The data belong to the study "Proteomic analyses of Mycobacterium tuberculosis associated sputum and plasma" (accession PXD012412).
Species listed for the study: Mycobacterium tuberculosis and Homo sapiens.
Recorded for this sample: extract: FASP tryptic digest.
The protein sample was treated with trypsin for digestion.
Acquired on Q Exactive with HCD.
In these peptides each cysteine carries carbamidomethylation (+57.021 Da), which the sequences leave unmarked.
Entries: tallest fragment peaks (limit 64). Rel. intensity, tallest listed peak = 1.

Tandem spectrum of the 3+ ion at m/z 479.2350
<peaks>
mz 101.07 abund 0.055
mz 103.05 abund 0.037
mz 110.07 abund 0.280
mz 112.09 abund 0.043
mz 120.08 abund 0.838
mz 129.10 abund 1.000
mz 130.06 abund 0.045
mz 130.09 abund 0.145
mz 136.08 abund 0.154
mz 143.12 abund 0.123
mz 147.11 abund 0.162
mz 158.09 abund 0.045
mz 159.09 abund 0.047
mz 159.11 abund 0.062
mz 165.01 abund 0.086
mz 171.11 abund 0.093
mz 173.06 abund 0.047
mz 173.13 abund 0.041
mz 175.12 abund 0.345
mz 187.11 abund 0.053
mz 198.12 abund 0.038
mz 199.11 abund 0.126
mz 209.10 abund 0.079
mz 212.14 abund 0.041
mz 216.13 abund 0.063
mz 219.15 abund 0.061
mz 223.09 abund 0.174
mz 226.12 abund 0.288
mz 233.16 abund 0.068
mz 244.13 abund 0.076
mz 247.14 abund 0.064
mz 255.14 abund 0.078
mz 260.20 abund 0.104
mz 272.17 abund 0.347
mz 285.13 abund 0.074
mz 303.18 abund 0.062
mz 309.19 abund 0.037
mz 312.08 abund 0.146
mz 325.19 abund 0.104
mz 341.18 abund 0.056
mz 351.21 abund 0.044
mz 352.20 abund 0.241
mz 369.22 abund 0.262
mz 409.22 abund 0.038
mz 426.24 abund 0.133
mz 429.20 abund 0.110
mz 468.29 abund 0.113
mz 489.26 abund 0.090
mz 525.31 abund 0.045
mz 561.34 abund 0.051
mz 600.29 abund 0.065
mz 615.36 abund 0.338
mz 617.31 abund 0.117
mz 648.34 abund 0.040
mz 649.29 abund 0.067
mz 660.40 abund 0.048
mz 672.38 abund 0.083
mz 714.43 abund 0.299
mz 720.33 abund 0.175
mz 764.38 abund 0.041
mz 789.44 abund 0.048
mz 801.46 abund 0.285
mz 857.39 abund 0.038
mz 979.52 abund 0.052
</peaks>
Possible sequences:
  GN[Deamidated]FHAVYRDDLK - 55%
Precursor neutral mass: 1434.683 Da
Labelled peaks:
110.07,imm H
112.09,imm R-NH3
120.08,imm F
129.10,y(1)-H2O+
130.09,y(1)-NH3+
136.08,imm Y
147.11,y(1)+
173.06,b(2)+
260.20,y(2)+
979.52,y(8)+